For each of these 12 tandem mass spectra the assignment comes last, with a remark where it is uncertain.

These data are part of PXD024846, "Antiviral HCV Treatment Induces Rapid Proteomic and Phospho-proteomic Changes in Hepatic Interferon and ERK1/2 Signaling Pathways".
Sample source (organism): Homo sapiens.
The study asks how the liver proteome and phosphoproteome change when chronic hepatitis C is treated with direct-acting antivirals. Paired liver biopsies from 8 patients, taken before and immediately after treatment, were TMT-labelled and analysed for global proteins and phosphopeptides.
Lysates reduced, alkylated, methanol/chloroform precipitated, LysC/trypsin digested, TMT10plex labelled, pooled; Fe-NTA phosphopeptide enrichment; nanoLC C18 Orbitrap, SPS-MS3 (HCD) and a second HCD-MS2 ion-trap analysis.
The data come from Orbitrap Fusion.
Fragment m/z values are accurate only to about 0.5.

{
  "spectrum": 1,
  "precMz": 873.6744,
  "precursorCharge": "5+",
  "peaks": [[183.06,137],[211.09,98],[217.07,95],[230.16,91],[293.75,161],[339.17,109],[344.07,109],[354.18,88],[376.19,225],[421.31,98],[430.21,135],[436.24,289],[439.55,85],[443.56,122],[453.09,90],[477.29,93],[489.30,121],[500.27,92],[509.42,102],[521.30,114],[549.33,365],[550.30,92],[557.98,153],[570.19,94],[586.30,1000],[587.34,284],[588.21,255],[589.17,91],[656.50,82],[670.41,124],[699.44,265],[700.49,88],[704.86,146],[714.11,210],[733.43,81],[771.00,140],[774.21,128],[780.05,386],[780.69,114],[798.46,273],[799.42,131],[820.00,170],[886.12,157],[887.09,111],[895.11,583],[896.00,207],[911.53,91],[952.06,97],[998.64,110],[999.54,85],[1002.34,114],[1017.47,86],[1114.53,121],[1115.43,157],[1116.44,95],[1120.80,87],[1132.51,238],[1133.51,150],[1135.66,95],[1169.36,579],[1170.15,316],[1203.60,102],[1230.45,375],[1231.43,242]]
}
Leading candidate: none found

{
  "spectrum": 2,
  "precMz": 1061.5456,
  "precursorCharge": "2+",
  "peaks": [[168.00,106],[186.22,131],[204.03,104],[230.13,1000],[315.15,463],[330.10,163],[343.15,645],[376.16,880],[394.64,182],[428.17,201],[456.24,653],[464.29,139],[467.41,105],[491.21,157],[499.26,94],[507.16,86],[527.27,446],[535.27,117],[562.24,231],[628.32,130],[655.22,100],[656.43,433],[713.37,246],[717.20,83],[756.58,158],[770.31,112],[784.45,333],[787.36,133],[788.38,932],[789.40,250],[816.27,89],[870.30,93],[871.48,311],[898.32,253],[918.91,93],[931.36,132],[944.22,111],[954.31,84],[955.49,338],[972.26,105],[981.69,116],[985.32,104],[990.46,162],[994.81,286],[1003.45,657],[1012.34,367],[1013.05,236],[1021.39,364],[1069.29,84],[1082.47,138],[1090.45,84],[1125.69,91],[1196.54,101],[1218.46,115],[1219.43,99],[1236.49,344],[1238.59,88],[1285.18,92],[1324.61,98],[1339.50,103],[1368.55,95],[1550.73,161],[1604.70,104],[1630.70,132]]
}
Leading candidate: (tmt)-IIAEGANGPTT(ph)PEADK(tmt) [probable, 90%]; (tmt)-IIAEGANGPT(ph)TPEADK(tmt) [outside chance, 5%]
The peaks do not settle the modification site.
Matched peaks (best match): 315.15 (a1), 343.15 (b1), 376.16 (y1), 428.17 (a2), 456.24 (b2), 491.21 (y2), 499.26 (a3), 527.27 (b3), 535.27 (y8-H3PO4++), 562.24 (y3), 628.32 (a4), 656.43 (b4), 713.37 (b5), 770.31 (y5-H2O), 784.45 (b6), 788.38 (y5), 789.40 (y5 isotope), 871.48 (y6-H3PO4), 898.32 (b7), 955.49 (b8), 1012.34 (p-H3PO4++), 1236.49 (b11-H3PO4), 1368.55 (y12-H3PO4)

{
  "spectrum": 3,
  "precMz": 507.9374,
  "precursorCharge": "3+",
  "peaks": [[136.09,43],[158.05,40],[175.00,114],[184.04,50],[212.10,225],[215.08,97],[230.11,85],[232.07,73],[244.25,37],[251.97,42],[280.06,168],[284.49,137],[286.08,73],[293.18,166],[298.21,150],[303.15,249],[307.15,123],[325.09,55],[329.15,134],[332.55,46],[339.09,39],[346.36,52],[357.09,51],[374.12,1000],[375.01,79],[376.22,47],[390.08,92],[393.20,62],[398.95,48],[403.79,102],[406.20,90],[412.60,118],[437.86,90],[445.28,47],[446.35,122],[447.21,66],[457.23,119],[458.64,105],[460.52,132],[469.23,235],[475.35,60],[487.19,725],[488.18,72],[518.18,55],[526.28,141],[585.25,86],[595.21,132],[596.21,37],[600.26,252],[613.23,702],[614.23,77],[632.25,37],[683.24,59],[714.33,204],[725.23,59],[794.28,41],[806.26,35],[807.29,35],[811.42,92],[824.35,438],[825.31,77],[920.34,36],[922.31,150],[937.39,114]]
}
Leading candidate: (tmt)-VQS(ph)SPNLLAAGR [probable, 85%]; (tmt)-VQSS(ph)PNLLAAGR [outside chance, 15%]
The peaks do not settle the modification site.
Matched peaks (best match): 158.05 (y1-NH3), 175.00 (y1), 215.08 (y2-NH3), 232.07 (y2), 244.25 (y5++), 286.08 (y3-NH3), 303.15 (y3), 329.15 (b1), 357.09 (y4-NH3), 374.12 (y4), 375.01 (y4 isotope), 406.20 (y8++), 412.60 (b6-H3PO4++), 457.23 (b2), 469.23 (y5-H2O or b7-H3PO4++), 487.19 (y5), 488.18 (y5 isotope), 518.18 (b7++), 526.28 (b3-H3PO4), 600.26 (y6), 613.23 (b4-H3PO4), 614.23 (b4-H3PO4 isotope), 683.24 (a4), 714.33 (y7), 811.42 (y8), 824.35 (b6-H3PO4), 825.31 (b6-H3PO4 isotope), 922.31 (b6), 937.39 (b7-H3PO4)

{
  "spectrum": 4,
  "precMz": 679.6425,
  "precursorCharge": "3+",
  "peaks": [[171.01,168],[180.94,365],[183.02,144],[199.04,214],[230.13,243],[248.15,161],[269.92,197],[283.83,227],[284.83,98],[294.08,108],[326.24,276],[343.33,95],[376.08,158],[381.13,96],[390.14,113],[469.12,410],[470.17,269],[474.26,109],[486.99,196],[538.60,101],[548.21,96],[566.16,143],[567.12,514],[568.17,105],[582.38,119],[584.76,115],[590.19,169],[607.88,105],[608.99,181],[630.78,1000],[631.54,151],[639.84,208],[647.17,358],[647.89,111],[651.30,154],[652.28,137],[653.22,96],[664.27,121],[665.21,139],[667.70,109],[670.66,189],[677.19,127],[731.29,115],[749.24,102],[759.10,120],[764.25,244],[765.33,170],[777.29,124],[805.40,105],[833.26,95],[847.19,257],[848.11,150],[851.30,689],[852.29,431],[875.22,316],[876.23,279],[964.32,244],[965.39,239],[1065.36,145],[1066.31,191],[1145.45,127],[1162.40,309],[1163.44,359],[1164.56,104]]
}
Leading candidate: (tmt)-S(ph)S(ph)TPLPTISSSAENTR [probable, 90%]; (tmt)-S(ph)ST(ph)PLPTISSSAENTR [outside chance, 5%]
The peaks do not settle the modification site.
Matched peaks (best match): 390.14 (y3), 567.12 (b3-H3PO4), 568.17 (b3-H3PO4 isotope), 584.76 (b8-H2O++), 590.19 (y5), 647.17 (p-H3PO4+++), 664.27 (b4-H3PO4), 665.21 (b3), 677.19 (y6), 764.25 (y7), 777.29 (b5-H3PO4), 851.30 (y8), 852.29 (y8 isotope), 875.22 (b5), 964.32 (y9), 1065.36 (y10), 1145.45 (y11-NH3), 1162.40 (y11)

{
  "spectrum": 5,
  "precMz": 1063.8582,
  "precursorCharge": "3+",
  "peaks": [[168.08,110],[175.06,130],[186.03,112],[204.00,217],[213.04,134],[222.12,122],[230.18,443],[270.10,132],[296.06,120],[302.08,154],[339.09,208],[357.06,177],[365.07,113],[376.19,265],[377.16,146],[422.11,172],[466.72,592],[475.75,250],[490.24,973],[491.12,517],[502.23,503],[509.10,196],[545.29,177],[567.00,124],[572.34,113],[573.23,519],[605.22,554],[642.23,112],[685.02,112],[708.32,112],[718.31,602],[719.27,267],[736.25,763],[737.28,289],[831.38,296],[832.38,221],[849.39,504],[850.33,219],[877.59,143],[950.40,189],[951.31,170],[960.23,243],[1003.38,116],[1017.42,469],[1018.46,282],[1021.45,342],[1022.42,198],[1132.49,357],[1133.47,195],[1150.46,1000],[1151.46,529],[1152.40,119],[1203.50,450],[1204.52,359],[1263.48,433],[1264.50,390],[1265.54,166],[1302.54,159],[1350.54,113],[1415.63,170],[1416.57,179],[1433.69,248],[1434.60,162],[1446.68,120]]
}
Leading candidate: (tmt)-TGNAYLTAELST(ph)PDGSVADGEILDNK(tmt) [uncertain, 45%]; (tmt)-TGNAYLTAELSTPDGS(ph)VADGEILDNK(tmt) [outside chance, 35%]; (tmt)-TGNAYLTAELS(ph)TPDGSVADGEILDNK(tmt) [outside chance, 15%]
The peaks do not settle the modification site.
Matched peaks (best match): 376.19 (y1), 475.75 (b7++), 490.24 (y2), 502.23 (b3), 509.10 (y7++), 573.23 (b4), 605.22 (y3), 708.32 (a5), 718.31 (y4), 736.25 (b5), 737.28 (b5 isotope), 831.38 (y5), 849.39 (b6), 850.33 (b6 isotope), 950.40 (b7), 1003.38 (b8-H2O), 1017.42 (y7), 1018.46 (y7 isotope), 1021.45 (b8), 1022.42 (b8 isotope), 1132.49 (y8), 1150.46 (b9), 1151.46 (b9 isotope), 1203.50 (y9), 1204.52 (y9 isotope), 1263.48 (b10), 1264.50 (b10 isotope), 1302.54 (y10), 1350.54 (b11 or b24++), 1433.69 (b12-H3PO4), 1434.60 (b12-H3PO4 isotope), 1446.68 (y12)

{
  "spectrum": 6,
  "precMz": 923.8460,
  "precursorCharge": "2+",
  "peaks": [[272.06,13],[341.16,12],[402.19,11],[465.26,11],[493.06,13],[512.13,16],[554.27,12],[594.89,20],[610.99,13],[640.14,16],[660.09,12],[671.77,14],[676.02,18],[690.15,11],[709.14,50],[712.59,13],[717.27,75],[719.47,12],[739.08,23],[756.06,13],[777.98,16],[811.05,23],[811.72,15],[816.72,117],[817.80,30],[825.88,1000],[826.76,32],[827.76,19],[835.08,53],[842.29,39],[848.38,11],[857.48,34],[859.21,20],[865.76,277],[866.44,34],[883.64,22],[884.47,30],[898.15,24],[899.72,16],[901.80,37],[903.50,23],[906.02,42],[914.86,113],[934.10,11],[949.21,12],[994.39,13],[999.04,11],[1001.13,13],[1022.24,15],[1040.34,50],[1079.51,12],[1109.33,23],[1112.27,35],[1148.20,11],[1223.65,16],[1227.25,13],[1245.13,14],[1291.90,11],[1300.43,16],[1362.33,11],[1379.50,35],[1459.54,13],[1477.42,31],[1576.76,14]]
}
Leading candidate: (tmt)-NEEDEGHS(ph)NSS(ph)PR [probable, 90%]; (tmt)-NEEDEGHSNS(ph)S(ph)PR [outside chance, 5%]; (tmt)-NEEDEGHS(ph)NS(ph)SPR [outside chance, 5%]
The peaks do not settle the modification site.
Matched peaks (best match): 341.16 (y3-H3PO4), 709.14 (y6-H3PO4), 717.27 (b4), 739.08 (b11-H3PO4++), 914.86 (p-H2O++), 1040.34 (b7), 1109.33 (b8-H3PO4), 1112.27 (y9-H2O), 1477.42 (b11-H3PO4)

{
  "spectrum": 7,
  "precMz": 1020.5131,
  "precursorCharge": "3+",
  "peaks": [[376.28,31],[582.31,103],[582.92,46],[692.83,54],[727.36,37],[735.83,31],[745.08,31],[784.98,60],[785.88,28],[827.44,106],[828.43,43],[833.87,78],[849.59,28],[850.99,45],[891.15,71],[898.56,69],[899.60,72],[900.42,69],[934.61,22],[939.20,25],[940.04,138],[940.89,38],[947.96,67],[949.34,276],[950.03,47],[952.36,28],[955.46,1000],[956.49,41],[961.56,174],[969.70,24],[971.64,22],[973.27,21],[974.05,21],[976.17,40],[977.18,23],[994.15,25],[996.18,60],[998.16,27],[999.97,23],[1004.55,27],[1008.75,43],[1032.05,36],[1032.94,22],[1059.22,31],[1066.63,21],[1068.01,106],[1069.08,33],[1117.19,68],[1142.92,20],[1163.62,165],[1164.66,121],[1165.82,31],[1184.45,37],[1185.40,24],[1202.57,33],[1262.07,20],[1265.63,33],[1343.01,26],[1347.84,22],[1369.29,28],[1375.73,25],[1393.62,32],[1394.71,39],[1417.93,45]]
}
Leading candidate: (tmt)-K(tmt)RESES(ph)ES(ph)DETPPAAPQLIK(tmt) [uncertain, 45%]; (tmt)-K(tmt)RES(ph)ESES(ph)DETPPAAPQLIK(tmt) [uncertain, 40%]; (tmt)-K(tmt)RES(ph)ES(ph)ESDETPPAAPQLIK(tmt) [outside chance, 10%]
The peaks do not settle the modification site.
Matched peaks (best match): 376.28 (y1), 582.31 (y9++), 727.36 (b8-H3PO4++), 784.98 (b9-H3PO4++), 827.44 (y5), 828.43 (y5 isotope), 849.59 (b10-H3PO4++), 940.04 (b11-H2O++), 949.34 (b11++), 1066.63 (y8), 1068.01 (b15-H3PO4++), 1163.62 (y9), 1164.66 (y9 isotope), 1393.62 (y11)

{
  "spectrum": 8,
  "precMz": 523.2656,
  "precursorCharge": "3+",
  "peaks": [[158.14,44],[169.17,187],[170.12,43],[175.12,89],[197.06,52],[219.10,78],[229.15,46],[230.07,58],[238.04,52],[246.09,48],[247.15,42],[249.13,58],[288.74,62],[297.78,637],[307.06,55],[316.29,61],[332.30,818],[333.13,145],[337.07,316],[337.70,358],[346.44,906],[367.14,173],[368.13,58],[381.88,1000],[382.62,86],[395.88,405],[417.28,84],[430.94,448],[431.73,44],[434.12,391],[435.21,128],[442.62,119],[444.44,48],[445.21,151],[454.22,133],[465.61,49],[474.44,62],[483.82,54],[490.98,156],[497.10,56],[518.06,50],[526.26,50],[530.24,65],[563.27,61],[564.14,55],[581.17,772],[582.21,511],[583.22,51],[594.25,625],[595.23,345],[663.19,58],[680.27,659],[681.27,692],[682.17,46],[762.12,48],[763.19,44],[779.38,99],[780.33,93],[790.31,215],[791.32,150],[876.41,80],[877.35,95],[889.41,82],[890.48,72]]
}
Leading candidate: (tmt)-HSAS(ph)PVVFTSAR [probable, 95%]
Matched peaks: 175.12 (y1), 246.09 (y2), 297.78 (b4-H3PO4++), 333.13 (y3), 346.44 (b5-H3PO4++ or b4++), 367.14 (b1), 368.13 (b1 isotope), 395.88 (b6-H3PO4++), 434.12 (y4), 435.21 (y4 isotope), 445.21 (b7-H3PO4++ or b6++), 454.22 (b2), 490.98 (p-H3PO4+++), 563.27 (y5-H2O), 581.17 (y5), 594.25 (b4-H3PO4), 680.27 (y6), 779.38 (y7), 790.31 (b6-H3PO4), 876.41 (y8), 889.41 (b7-H3PO4)

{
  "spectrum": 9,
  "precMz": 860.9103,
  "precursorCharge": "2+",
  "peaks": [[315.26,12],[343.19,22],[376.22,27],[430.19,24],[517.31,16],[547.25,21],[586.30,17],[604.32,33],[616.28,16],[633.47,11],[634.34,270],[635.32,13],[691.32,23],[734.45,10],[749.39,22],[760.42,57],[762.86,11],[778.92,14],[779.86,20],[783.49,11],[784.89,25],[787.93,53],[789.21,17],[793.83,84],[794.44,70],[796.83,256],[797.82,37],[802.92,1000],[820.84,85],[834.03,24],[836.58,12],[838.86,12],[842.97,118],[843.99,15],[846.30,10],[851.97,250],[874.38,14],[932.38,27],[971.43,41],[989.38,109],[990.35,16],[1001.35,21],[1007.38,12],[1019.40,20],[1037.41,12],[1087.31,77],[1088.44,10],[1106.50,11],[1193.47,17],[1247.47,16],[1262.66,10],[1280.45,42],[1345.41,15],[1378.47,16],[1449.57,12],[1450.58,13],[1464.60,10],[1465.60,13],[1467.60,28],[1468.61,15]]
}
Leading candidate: (tmt)-LSSSSS(ph)NDSGNK(tmt) [probable, 90%]
Matched peaks: 343.19 (b1), 376.22 (y1), 430.19 (b2), 547.25 (y3), 604.32 (b4), 634.34 (y4), 635.32 (y4 isotope), 691.32 (b5), 749.39 (y5), 760.42 (b6-H3PO4), 851.97 (p-H2O++), 874.38 (b7-H3PO4), 932.38 (y7-H3PO4), 989.38 (b8-H3PO4), 990.35 (b8-H3PO4 isotope), 1019.40 (y8-H3PO4), 1087.31 (b8), 1088.44 (b8 isotope), 1106.50 (y9-H3PO4), 1193.47 (y10-H3PO4), 1247.47 (b11-H3PO4), 1280.45 (y11-H3PO4)

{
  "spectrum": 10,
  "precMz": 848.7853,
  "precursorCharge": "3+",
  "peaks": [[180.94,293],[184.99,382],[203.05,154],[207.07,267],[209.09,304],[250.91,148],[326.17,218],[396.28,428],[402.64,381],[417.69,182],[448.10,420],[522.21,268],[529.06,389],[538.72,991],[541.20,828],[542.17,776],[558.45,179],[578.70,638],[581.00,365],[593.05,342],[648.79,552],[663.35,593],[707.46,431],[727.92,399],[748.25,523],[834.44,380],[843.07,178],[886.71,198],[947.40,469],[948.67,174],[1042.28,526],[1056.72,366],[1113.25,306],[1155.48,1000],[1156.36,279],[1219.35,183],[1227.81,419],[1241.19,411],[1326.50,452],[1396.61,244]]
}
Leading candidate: unassigned

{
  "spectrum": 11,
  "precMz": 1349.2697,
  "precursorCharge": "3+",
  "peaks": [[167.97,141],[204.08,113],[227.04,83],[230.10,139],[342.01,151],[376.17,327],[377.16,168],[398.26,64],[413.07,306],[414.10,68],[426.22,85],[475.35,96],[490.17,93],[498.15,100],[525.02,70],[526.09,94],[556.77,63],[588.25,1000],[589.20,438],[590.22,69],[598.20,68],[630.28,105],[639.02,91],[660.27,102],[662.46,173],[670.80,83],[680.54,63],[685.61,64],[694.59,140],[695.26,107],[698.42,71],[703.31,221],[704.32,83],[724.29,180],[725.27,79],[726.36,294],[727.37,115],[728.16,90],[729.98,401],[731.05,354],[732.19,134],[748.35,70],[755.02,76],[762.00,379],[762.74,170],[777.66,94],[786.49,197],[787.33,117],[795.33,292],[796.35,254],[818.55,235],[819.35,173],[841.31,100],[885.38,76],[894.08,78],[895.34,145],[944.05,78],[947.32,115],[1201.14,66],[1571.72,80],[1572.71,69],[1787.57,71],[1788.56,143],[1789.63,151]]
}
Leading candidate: (tmt)-M(ox)LPHAPGVQM(ox)QAIPEDAIPEES(ph)GDEDEDDPDK(tmt) [secure, 99%]
Matched peaks: 376.17 (y1), 398.26 (b5++), 475.35 (b7++), 490.17 (b2), 525.02 (b8++), 588.25 (y3), 589.20 (y3 isotope), 662.46 (b10++), 703.31 (y4), 704.32 (y4 isotope), 724.29 (b4), 725.27 (b4 isotope), 726.36 (b11++), 762.00 (b12++), 795.33 (b5), 818.55 (b13++), 947.32 (y6), 1787.57 (y14-H3PO4), 1788.56 (y13), 1789.63 (y13 isotope)

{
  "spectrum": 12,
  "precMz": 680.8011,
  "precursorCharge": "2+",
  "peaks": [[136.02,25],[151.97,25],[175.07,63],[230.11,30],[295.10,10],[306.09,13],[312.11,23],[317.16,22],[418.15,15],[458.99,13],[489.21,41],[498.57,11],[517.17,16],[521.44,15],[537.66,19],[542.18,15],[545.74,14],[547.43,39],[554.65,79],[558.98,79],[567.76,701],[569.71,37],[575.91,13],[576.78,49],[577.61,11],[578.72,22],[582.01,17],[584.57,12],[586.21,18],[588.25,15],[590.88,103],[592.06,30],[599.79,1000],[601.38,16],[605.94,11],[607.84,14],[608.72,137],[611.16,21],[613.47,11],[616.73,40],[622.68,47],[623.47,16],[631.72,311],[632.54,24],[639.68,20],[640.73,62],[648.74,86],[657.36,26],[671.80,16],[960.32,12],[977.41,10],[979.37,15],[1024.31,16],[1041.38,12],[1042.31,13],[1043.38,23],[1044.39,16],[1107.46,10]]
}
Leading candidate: no confident match